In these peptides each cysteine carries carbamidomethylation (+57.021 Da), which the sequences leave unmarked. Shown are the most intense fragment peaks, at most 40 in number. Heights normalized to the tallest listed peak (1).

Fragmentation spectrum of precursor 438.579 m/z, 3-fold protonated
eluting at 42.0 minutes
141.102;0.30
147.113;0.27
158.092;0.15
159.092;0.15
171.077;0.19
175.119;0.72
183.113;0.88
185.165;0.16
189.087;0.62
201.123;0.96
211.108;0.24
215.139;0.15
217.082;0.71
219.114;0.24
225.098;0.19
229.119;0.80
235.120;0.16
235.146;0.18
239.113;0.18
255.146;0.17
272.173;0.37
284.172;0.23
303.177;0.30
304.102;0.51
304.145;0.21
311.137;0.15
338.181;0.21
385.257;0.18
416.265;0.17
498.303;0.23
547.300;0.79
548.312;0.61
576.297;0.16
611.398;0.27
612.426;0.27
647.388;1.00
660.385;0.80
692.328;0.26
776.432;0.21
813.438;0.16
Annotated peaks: 147.113 y_1; 284.172 y_2; 498.303 y_4; 229.119 b_2; 211.108 b_2-H2O; 201.123 a_2
Rank 1: EVQQAFLTLHK
Certainty: high
Modifications: none
Chemical formula: C60H96N16O17
Matched intensity: 19%
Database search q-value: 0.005
Organism: Bos taurus
Precursor neutral mass: 1312.715 Da
Stretches of unproven order: E1-V2, Q3-L7, T8-L9

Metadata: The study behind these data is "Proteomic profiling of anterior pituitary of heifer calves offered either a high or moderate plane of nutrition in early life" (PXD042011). The sample was taken from Bos taurus. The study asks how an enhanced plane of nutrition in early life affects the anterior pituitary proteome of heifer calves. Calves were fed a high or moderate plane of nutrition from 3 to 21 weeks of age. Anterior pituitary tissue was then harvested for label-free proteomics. Conditions of this sample: material: anterior pituitary; time: 21 weeks of age. The peptides come from proteins digested with trypsin. Precursors were fragmented using HCD; instrument: Q Exactive HF.